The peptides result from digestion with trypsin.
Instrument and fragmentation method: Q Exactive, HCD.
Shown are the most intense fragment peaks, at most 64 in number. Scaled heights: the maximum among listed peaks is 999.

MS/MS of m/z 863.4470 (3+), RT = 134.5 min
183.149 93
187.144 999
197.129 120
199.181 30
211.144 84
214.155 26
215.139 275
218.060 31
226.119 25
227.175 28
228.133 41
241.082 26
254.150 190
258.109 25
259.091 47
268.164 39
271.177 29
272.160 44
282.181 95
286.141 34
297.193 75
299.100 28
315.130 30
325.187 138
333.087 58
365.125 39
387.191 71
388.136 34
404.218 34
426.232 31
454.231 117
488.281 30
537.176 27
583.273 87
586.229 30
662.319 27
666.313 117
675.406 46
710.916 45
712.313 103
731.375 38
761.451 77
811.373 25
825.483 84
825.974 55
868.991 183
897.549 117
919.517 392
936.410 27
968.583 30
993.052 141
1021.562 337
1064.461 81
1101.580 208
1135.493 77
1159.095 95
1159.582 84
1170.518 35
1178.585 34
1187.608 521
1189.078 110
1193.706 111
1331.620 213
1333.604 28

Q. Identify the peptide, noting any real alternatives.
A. TLGDC(+57.02)GFTSQTARPQAPATVGLALR
Assignment confidence: high, 99%

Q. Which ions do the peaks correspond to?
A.
a2	187.144
b2-H2O	197.129
b2	215.139
internal C(+57.02)G	218.060
internal PQ	226.119
b3-H2O	254.150
y2-NH3	271.177
b3	272.160
internal LGD	286.141
internal GDC(+57.02)	333.087
b4	387.191
internal PATVG	426.232
b6-H2O	586.229
y13^2	675.406
y14^2	710.916
y15^2	761.451
y16^2	825.483
y17^2	868.991
y9	897.549
y18^2	919.517
y10	968.583
y19^2	993.052
y20^2	1021.562
y21^2	1101.580
y22^2	1159.095
y23-H2O^2	1178.585
y23^2	1187.608
y12	1193.706
Likely co-fragmented peptide: ALPLPVAGAC(+57.02)QC(+57.02)LAER [z=2] - b3 282.181, y4 488.281, y7 936.410, y9 1064.461, y10 1135.493, y12 1331.620